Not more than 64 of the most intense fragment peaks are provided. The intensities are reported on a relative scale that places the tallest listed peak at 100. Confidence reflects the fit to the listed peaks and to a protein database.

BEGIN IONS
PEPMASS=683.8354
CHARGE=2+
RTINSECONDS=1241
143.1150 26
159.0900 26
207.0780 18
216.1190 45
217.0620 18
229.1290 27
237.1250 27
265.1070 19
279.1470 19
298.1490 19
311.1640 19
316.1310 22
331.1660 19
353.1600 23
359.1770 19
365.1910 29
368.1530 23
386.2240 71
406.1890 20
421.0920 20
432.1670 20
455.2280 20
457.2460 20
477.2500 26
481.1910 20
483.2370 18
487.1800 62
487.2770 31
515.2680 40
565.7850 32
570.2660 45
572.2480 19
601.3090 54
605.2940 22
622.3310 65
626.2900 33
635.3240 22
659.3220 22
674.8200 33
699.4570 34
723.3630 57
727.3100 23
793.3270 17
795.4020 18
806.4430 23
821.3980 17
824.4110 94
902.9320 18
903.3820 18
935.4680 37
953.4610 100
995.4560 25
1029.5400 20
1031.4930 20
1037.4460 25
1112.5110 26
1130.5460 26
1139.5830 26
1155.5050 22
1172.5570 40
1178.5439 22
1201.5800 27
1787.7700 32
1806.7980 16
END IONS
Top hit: GLGWETTKEQAF
Match probability: 99%
Modifications: none; Chemical formula: C62H91N15O20; Calculated monoisotopic mass: 1365.6565 Da; Mass error: -0.2 ppm; Protein: Lymphotoxin-beta (LTB, Q06643); Position in protein: 101-112; Protein's organism: Homo sapiens
What each peak is: a2 at 143.1150; imm W at 159.0900; y2 at 237.1250; int WE at 316.1310; y3 at 365.1910; int KEQA at 457.2460; y8²⁺ at 477.2500; b10²⁺ at 565.7850; y9²⁺ at 570.2660; b11²⁺ at 601.3090; y5-NH3 at 605.2940; y5 at 622.3310; b6-H2O at 626.2900; precursor-H2O²⁺ at 674.8200; y6 at 723.3630; y7 at 824.4110; y8-H2O at 935.4680; y8 at 953.4610; b10-H2O at 1112.5110; b10 at 1130.5460; y9 at 1139.5830; y10-H2O at 1178.5439; b11 at 1201.5800

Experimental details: Sample: Homo sapiens. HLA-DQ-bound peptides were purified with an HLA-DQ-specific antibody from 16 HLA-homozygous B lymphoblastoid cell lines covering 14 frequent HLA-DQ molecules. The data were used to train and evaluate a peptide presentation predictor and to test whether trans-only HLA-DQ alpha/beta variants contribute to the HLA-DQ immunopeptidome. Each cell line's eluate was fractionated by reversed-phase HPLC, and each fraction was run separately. Sample details: run type: fraction series; strain: IHW09093; material: HLA-homozygous B lymphoblastoid cells; medium: RPMI with 15% fetal bovine serum and sodium pyruvate; extract: HLA-DQ-bound peptides (SPVL3 antibody affinity eluate); fraction: RP-HPLC fraction 21. Proteolytic digestion was not part of the sample preparation. Measurements were performed with TripleTOF 5600 as the instrument.